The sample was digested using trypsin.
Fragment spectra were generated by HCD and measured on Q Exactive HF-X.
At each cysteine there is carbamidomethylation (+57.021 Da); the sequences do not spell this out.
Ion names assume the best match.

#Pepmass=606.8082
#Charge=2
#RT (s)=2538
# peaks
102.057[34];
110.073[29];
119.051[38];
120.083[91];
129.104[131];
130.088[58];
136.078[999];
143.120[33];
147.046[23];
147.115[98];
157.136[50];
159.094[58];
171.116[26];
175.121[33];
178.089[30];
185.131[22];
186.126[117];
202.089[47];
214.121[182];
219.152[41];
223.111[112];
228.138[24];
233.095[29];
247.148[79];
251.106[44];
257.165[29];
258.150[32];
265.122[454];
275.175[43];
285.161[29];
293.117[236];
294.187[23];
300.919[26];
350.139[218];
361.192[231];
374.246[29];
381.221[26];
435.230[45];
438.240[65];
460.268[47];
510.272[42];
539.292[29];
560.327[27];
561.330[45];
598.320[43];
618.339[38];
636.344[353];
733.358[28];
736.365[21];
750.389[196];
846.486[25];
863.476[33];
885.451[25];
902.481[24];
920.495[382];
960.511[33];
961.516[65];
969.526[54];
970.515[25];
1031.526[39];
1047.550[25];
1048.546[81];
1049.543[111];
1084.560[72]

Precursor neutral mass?
The calculation (m/z − 1.00728) × 2 returns 1211.602 Da.

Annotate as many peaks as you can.
E immonium at 102.057 | F immonium at 120.083 | y1-H2O at 129.104 | y1-NH3 at 130.088 | Y immonium at 136.078 | internal GL-CO at 143.120 | y1 at 147.115 | internal GL at 171.116 | internal LN at 228.138 | a2 at 265.122 | internal GLN at 285.161 | b2 at 293.117 | y2 at 294.187 | b3 at 350.139 | y3 at 381.221 | y4 at 438.240 | y5 at 539.292 | y6-H2O at 618.339 | y6 at 636.344 | y7-NH3 at 733.358 | y7 at 750.389 | y8 at 863.476 | y9-H2O at 902.481 | y9 at 920.495 | y10-H2O at 1031.526 | y10 at 1049.543

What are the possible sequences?
YEGLNPTGSFK
Estimated probability: 0.99
Alternative assignments: -